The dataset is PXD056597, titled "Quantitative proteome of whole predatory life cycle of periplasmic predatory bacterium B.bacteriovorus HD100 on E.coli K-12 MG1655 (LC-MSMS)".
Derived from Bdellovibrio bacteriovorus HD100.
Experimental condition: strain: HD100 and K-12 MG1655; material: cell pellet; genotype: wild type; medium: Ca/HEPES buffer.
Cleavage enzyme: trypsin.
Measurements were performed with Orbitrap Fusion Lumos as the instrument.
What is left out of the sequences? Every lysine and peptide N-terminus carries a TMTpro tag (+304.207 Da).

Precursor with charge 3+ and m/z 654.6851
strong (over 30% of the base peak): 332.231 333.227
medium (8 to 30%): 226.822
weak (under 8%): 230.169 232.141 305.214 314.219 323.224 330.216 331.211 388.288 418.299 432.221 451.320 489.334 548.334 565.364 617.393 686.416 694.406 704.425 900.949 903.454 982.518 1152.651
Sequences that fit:
- LAQSYDGTQENK [0.90]
Formula: C72[13C]14H138N18[15N]4O29
Theoretical neutral mass: 1961.0351 Da
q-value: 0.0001
From protein: Organic solvent tolerance protein (ostA, Q6MLA3)
Residues: 625-636
Protein's organism: Bdellovibrio bacteriovorus
Observed mass: 1961.033 Da
Order taken from the database: Y5-D6, G7-Q9
Peak labels: whole tag at 305.214, b1 at 418.299, y1 at 451.320, b2 at 489.334, y2-NH3 at 548.334, y2 at 565.364, b3 at 617.393, b4-H2O at 686.416, y3 at 694.406, b4 at 704.425, b6 at 982.518